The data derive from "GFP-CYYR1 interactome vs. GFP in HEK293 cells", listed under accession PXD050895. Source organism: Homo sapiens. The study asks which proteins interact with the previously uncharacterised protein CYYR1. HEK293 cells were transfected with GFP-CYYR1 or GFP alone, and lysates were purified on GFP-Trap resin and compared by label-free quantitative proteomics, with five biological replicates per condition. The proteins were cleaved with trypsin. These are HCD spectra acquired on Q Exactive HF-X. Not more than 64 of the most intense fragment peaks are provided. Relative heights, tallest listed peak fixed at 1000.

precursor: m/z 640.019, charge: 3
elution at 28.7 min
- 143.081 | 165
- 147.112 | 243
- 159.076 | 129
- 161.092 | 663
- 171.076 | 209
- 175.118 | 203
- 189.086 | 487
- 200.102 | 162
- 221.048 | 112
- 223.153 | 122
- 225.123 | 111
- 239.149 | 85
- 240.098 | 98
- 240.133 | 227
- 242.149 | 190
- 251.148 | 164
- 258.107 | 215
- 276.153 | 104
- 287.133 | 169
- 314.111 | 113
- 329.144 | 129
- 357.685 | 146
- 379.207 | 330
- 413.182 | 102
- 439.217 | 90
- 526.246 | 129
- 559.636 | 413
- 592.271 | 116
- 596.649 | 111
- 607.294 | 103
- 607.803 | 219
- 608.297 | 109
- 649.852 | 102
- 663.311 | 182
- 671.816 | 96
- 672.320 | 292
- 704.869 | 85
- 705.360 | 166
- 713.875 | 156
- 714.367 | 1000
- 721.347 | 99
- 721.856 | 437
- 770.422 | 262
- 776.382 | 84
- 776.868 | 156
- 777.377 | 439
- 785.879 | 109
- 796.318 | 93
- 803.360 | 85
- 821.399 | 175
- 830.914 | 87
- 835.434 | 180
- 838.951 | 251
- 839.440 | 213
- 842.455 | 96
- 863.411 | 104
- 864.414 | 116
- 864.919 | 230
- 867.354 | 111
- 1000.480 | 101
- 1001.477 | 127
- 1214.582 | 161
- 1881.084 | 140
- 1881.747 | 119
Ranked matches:
  LQHLQGSALQKPFHASR (prob. 99%)
Chemical formula: C85H136N28O23; Explained intensity: 31%; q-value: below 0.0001; From protein: Coiled-coil domain-containing protein 22 (CCDC22, O60826); Location: 152-168; Taxon: Homo sapiens; Precursor neutral mass: 1917.035 Da
Interpreted peaks: 175.118 = y1+; 714.367 = y6+; 357.685 = y6++; 842.455 = y7+; 649.852 = y12++; 713.875 = y13++; 770.422 = y14++; 838.951 = y15++; 559.636 = y15+++; 242.149 = b2+; 379.207 = b3+; 835.434 = b8+; 704.869 = y13-H2O++; 705.360 = y13-NH3++; 225.123 = b2-NH3+